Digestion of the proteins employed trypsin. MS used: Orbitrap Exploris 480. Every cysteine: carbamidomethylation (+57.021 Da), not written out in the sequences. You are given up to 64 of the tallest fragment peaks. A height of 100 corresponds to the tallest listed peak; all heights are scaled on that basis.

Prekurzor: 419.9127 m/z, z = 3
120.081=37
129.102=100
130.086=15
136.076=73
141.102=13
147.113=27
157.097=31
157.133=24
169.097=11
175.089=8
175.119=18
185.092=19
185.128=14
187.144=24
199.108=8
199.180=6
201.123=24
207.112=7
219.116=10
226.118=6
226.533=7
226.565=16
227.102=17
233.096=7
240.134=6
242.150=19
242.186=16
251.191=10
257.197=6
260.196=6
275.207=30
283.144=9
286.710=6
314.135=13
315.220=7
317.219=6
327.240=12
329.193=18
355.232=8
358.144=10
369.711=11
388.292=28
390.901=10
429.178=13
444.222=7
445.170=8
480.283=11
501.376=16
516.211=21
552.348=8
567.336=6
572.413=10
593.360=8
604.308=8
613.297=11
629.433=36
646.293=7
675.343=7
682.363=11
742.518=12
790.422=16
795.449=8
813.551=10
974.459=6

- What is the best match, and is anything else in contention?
  SPQ(deam)MALGAIIKK
Certainty: 0.98
Other candidates: -

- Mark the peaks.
  129.10 = y1-H2O | 130.09 = y1-NH3 | 147.11 = y1 | 157.10 = a2 | 185.09 = b2 | 242.15 = int. ALG | 251.19 = y4++ | 257.20 = y2-H2O | 275.21 = y2 | 286.71 = y5++ | 314.14 = b3 | 315.22 = y6++ | 355.23 = int. LGAI | 358.14 = int. PQ(deam)M | 388.29 = y3 | 390.90 = y11+++ | 429.18 = int. PQ(deam)MA | 445.17 = b4 | 501.38 = y4 | 516.21 = b5 | 572.41 = y5 | 629.43 = y6 | 742.52 = y7 | 813.55 = y8